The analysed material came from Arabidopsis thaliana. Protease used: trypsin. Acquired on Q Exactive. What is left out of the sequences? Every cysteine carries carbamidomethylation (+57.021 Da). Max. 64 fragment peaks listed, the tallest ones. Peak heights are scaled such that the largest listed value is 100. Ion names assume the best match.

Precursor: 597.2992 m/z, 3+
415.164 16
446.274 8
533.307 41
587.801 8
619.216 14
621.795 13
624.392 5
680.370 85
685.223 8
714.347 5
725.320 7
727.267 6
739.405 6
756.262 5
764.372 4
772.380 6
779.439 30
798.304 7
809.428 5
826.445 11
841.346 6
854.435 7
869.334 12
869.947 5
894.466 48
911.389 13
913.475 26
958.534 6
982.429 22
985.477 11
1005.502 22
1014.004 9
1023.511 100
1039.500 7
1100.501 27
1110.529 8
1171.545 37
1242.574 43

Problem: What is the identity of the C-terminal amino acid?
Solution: Asparagine, N.

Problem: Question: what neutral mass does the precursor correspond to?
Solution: Neutral mass = 3 × (m/z − 1.00728) = 1788.876 Da.

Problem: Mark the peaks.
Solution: 624.392 (y5), 739.405 (y6 +D), 854.435 (y7 +D), 985.477 (y8 +M), 1100.501 (y9 +D), 1171.545 (y10 +A), 1242.574 (y11 +A), 621.795 (y11 2+), 772.380 (y14 2+ +TSL)

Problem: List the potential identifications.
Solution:
#1 FVTSLAADMDDHILKN (prob. 99%)